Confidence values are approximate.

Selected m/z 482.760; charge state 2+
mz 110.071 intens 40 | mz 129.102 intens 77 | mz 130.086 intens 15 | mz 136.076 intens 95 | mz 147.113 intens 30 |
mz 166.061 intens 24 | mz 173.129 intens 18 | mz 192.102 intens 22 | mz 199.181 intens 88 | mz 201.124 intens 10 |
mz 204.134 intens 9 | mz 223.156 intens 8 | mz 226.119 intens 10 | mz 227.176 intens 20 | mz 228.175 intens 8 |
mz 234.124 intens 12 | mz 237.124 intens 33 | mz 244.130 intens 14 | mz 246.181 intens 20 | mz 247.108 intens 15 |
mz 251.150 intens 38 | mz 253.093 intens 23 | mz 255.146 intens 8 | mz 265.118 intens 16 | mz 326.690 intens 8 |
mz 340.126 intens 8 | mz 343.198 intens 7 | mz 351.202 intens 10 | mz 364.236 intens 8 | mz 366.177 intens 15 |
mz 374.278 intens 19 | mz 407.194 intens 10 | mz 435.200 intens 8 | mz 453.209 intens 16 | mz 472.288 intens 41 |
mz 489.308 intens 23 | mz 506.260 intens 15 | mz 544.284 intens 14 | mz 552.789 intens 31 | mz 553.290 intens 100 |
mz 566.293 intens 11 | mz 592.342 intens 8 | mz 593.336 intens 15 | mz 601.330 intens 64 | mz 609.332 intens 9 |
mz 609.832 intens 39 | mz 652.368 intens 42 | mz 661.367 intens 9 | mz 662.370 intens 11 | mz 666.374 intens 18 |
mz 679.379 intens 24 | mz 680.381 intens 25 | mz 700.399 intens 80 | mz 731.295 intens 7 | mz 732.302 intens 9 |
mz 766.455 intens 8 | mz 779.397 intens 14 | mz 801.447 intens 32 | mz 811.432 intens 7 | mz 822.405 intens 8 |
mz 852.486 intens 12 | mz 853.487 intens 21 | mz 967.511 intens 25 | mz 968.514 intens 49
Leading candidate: YTVESLPR [99%]
Chemical formula: C43H69N11O14
Share of listed intensity explained: 25%
Cleavages seen: 4 of 7
Order not shown by the fragments: S5-R8
Matched peaks:
472.288	y4
601.330	y5
700.399	y6
801.447	y7
265.118	b2
255.146	y2-NH3
247.108	b2-H2O
237.124	a2
136.076	imm(Y)
Probably mixed in: LIIHDSIYDKVK, 3+, precursor 481.95. Ions: y1 147.113, b2 227.176, y2 246.181, y3 374.278, b5 592.342, y5 652.368, b6 679.379, y7 852.486, y8 967.511

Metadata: Species in the dataset: Cellulophaga lytica and Pseudosulfitobacter pseudonitzschiae. Sample details: material: cells from agar colonies; medium: RMAR agar (1.2% agar). The protein sample was treated with trypsin for digestion. MS instrument: Orbitrap Exploris 480 | fragmentation: HCD.